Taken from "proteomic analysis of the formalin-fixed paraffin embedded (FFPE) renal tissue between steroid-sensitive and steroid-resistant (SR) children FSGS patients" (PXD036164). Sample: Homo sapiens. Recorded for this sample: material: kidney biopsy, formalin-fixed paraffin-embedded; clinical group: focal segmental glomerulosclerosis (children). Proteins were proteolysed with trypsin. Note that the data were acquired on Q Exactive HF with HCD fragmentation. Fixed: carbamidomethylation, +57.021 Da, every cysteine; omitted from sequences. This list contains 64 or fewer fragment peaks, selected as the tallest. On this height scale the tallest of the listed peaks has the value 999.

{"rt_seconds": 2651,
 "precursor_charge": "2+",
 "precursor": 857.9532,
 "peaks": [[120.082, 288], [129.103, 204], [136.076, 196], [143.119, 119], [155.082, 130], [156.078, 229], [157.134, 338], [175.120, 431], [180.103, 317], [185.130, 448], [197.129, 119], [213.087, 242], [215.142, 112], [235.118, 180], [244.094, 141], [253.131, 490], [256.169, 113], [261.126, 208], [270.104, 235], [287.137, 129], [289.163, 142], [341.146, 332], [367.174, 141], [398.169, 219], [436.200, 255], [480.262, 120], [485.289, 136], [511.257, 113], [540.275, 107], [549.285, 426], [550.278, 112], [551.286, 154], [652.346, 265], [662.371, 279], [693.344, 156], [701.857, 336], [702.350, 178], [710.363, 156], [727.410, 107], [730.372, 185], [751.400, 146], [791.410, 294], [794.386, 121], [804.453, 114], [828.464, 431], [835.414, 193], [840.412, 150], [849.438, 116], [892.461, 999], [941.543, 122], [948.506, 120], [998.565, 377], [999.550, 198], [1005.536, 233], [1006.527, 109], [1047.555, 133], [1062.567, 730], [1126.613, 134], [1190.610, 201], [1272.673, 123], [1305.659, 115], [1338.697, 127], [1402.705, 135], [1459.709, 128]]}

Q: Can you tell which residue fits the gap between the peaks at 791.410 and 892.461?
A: The residue mass of threonine (T) is 101.048, which matches the gap of 101.051.

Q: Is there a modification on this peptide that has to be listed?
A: Yes. The peptide carries the following: oxidation on M14.

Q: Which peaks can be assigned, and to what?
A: y1 175.120 | y2 289.163 | y3 436.200 | y4 549.285 | y5 662.371 | y6 791.410 | y7 892.461 | y8 1005.536 | y9 1062.567 | y10 1190.610 | y11 1305.659 | y12 1402.705 | y12++ 701.857 | y13 1459.709 | y13++ 730.372 | b2 185.130 | b3 256.169 | b8 710.363 | y4-CH4SO 485.289 | y6-CH4SO 727.410 | y7-CH4SO 828.464 | y8-CH4SO 941.543 | y9-CH4SO 998.565 | y12-NH3++ 693.344 | a2 157.134 | precursor-NH3++ 849.438 | GP internal 155.082 | IT-H2O internal 197.129 | PD internal 213.087 | IT internal 215.142 | DQ internal 244.094 | LM(ox) internal 261.126 | PDQ internal 341.146 | GPDQ internal 398.169 | PDQGI internal 511.257

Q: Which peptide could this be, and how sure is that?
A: {"ALAGPDQGITEILM(ox)NR": "99%"}